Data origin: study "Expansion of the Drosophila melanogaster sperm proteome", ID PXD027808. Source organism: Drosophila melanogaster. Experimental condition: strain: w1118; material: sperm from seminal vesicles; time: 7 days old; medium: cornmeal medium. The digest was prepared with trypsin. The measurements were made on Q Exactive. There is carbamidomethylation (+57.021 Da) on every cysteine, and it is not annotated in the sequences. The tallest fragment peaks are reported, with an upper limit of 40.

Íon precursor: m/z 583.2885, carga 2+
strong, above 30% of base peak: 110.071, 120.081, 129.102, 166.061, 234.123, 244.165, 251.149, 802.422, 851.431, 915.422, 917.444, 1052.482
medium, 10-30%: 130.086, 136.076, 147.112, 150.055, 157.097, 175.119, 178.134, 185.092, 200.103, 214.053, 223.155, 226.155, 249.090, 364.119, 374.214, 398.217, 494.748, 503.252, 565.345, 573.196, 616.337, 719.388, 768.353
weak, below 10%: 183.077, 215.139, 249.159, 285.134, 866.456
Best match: IHFDYM(ox)VPK
How sure: very high
Alternatives: none
Molecular formula: C55H80N12O14S
Theoretical neutral mass: 1164.5638 Da
Matched intensity: 55%
Residues the ladder does not order: D4-V7
What each peak is:
* 110.071 = imm H
* 120.081 = imm F
* 129.102 = y1-H2O
* 130.086 = y1-NH3
* 136.076 = imm Y
* 147.112 = y1
* 223.155 = a2
* 226.155 = y2-H2O
* 244.165 = y2
* 251.149 = b2
* 285.134 = internal HF
* 398.217 = b3
* 573.196 = internal FDYM(ox)
* 768.353 = y6
* 851.431 = y7-CH4SO
* 915.422 = y7
* 1052.482 = y8